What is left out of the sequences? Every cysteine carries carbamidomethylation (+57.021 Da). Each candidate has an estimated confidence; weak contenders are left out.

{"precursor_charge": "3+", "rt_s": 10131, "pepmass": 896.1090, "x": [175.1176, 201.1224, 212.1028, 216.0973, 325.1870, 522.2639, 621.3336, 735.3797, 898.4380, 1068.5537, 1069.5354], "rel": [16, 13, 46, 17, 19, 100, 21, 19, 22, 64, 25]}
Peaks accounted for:
175.1176: y1
212.1028: internal PN
216.0973: b2
325.1870: internal PNI
522.2639: y4
621.3336: y5
735.3797: y6
898.4380: y7
1068.5537: y9
Suggested sequence: SQPNITAINTSTDFQGLYNVPSYR, fairly confident
Formula: C118H180N32O40; Calculated monoisotopic mass: 2685.3035 Da; Precursor neutral mass: 2685.305 Da; Stretches of unproven order: S1-Q2, P3-Q15, G16-L17, P21-Y23

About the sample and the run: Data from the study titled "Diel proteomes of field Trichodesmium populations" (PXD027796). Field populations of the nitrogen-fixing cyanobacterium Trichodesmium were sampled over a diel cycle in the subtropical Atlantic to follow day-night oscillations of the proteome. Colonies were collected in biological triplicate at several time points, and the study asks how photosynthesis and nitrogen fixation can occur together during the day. Sample conditions: organism: Trichodesmium; material: colonies of mixed morphology; setting: open ocean surface, subtropical Atlantic; extract: SDS protein extract, tryptic digest. The peptides result from digestion with trypsin. MS instrument: Q Exactive HF.